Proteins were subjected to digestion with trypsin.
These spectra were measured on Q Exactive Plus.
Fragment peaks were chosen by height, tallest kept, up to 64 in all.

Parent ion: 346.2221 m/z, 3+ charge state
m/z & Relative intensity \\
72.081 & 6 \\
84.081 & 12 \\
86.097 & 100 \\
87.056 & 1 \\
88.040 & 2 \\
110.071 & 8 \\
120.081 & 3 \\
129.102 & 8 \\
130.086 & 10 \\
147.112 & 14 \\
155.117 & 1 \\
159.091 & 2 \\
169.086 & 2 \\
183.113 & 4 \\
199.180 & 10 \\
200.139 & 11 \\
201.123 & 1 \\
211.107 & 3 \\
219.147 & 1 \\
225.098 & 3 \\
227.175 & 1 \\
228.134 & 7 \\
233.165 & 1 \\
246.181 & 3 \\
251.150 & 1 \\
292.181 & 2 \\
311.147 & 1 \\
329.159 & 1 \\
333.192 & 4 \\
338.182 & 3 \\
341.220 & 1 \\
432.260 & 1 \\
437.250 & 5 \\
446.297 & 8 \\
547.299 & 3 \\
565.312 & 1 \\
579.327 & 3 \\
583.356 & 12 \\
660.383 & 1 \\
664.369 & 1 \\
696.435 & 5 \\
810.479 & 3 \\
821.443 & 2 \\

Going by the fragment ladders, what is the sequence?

Precursor m/z 346.2221, charge 3+, neutral mass 1035.644 Da.

y-ion series, C-terminus onward, starting at 19.018 (water plus a proton):
y1 147.112: +128.094 = K
y2 246.181: +99.069 = V
y4 446.297: +200.116 = a gap consistent with L/I + S, or T + V
y5 583.356: +137.059 = H
y6 696.435: +113.079 = L/I
y7 810.479: +114.044 = N
MH+ - last y ion: 226.17 = perhaps L/I + L/I

Starting from a proton (1.007), the b series reads from the N-terminus:
b2 227.175: +226.168 = perhaps L/I + L/I
b3 341.220: +114.045 = N

Together the steps give [226.168]NLH[200.116]VK, with each open stretch written as its mass. L is written for L/I.

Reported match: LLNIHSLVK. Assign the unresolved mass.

- LL: calculated 226.168, observed 226.168
- SL: calculated 200.116, observed 200.116
The peptide's calculated mass is 1035.644 Da.

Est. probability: 0.99
Peaks accounted for: 72.081: imm(V) | 84.081: imm(K-17) | 86.097: imm(L/I) | 87.056: imm(N) | 110.071: imm(H) | 129.102: y1-18 | 130.086: y1-17 | 147.112: y1 | 183.113: int(SL-18) | 199.180: a2 | 200.139: int(LN-28) | 201.123: int(SL) | 225.098: int(HS) | 227.175: b2 | 228.134: int(LN) | 246.181: y2 | 251.150: int(IH) | 292.181: y5^2 | 338.182: int(IHS) | 341.220: b3 | 437.250: int(HSLV) | 446.297: y4 | 583.356: y5 | 660.383: b6-18 | 696.435: y6 | 810.479: y7